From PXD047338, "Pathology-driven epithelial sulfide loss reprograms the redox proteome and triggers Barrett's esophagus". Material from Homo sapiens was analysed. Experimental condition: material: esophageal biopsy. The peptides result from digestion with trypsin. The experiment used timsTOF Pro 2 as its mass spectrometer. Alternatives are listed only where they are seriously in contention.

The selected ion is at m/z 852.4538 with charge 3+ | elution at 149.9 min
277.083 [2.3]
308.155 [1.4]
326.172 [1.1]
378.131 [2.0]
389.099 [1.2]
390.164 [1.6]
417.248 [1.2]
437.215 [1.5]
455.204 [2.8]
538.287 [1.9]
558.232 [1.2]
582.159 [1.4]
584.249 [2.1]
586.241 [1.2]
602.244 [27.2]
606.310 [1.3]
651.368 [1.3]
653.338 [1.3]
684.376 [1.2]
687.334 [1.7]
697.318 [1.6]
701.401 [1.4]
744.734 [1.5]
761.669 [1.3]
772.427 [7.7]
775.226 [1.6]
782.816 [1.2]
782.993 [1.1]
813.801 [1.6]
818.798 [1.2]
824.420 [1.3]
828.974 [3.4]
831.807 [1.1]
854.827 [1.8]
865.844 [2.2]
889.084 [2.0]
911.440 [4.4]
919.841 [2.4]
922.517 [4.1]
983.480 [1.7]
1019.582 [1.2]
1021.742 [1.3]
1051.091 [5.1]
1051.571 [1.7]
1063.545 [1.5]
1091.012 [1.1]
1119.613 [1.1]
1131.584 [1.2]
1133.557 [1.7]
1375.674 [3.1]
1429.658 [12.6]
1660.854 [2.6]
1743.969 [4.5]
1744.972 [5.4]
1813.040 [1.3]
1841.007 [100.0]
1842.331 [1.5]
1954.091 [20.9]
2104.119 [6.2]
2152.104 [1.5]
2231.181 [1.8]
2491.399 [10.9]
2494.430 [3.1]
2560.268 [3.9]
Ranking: {"(pyro)-QLTEM(ox)LPSILNQLGADSLTSLRR": "90%"}
Modified residues: cyclisation to pyroglutamate on the N-terminus and oxidation on M5; Bonds covered: 8 of 22; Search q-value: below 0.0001; From protein: Transcription factor BTF3 (BTF3, P20290); Location: 142-164; Precursor neutral mass: 2554.340 Da
Fragment ions:
277.083 [2.3] internal EM(ox)
308.155 [1.4] b3-H2O
326.172 [1.1] b3
378.131 [2.0] internal TEM(ox)
389.099 [1.2] n/a
390.164 [1.6] internal EM(ox)L
417.248 [1.2] n/a
437.215 [1.5] n/a
455.204 [2.8] b4
538.287 [1.9] y10(2+)
558.232 [1.2] n/a
582.159 [1.4] n/a
584.249 [2.1] b5-H2O
586.241 [1.2] n/a
602.244 [27.2] b5
606.310 [1.3] n/a
651.368 [1.3] n/a
653.338 [1.3] n/a
684.376 [1.2] n/a
687.334 [1.7] n/a
697.318 [1.6] b6-H2O
701.401 [1.4] n/a
744.734 [1.5] n/a
761.669 [1.3] n/a
772.427 [7.7] y14(2+)
775.226 [1.6] n/a
782.816 [1.2] n/a
782.993 [1.1] n/a
813.801 [1.6] n/a
818.798 [1.2] n/a
824.420 [1.3] n/a
828.974 [3.4] y15(2+)
831.807 [1.1] n/a
854.827 [1.8] n/a
865.844 [2.2] n/a
889.084 [2.0] n/a
911.440 [4.4] n/a
919.841 [2.4] n/a
922.517 [4.1] n/a
983.480 [1.7] n/a
1019.582 [1.2] n/a
1021.742 [1.3] n/a
1051.091 [5.1] y19(2+)
1051.571 [1.7] n/a
1063.545 [1.5] n/a
1091.012 [1.1] n/a
1119.613 [1.1] n/a
1131.584 [1.2] n/a
1133.557 [1.7] n/a
1375.674 [3.1] n/a
1429.658 [12.6] n/a
1660.854 [2.6] n/a
1743.969 [4.5] y16
1744.972 [5.4] y16+i
1813.040 [1.3] n/a
1841.007 [100.0] y17
1842.331 [1.5] n/a
1954.091 [20.9] y18
2104.119 [6.2] n/a
2152.104 [1.5] n/a
2231.181 [1.8] n/a
2491.399 [10.9] n/a
2494.430 [3.1] n/a
2560.268 [3.9] n/a